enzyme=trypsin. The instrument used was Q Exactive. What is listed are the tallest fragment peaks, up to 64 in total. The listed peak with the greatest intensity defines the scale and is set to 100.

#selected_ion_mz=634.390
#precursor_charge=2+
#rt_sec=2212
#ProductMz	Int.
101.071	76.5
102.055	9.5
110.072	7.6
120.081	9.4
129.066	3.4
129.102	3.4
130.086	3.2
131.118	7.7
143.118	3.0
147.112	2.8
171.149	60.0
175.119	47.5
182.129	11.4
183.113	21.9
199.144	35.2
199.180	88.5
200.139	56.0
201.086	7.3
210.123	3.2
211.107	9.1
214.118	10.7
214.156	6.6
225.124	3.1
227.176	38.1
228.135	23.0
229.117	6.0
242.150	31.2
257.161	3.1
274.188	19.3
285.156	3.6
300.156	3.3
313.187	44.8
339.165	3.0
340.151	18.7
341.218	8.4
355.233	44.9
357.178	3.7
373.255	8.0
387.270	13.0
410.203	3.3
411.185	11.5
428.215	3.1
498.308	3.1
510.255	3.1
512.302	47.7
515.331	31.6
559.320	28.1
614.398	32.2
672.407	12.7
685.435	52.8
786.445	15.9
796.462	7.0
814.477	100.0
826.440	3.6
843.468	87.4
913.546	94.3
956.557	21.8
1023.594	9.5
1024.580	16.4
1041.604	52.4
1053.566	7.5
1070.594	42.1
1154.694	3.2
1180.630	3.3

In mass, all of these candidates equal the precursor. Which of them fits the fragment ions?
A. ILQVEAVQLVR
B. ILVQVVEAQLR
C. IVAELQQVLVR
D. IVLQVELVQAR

Which one? A, ILQVEAVQLVR.

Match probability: 99%
Peak assignments:
Imm-Q	101.07
Imm-E	102.06
y1	175.12
a2	199.18
internal QV-CO	200.14
internal EA	201.09
internal VE-H2O	211.11
internal LQ-CO	214.16
b2	227.18
internal QV	228.14
internal VE	229.12
internal LQ	242.15
y2-NH3	257.16
y2	274.19
internal VEA	300.16
internal QVE-H2O	339.17
internal LQV	341.22
b3	355.23
internal QVE	357.18
y3	387.27
internal QVEA	428.22
y4-NH3	498.31
y9-H2O 2+	512.30
y4	515.33
y5	614.40
y6	685.44
y7-H2O	796.46
y7	814.48
y8	913.55
y9-H2O	1023.59
y9-NH3	1024.58
y9	1041.60
y10	1154.69